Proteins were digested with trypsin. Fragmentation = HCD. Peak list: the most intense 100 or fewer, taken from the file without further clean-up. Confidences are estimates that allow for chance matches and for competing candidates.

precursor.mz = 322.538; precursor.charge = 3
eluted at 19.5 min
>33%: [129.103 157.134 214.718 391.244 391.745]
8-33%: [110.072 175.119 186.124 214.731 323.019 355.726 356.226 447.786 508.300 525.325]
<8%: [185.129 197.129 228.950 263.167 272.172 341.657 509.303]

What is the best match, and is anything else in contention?
ALAGKPRPR 99%

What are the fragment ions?
157.13  a2
175.12  y1
185.13  b2
186.12  internal GK
263.17  y4²⁺
272.17  y2
355.73  y6²⁺
356.23  y6²⁺ isotope
391.24  y7²⁺
391.75  y7²⁺ isotope
447.79  y8²⁺
508.30  y4-NH3
509.30  y4-NH3 isotope
525.33  y4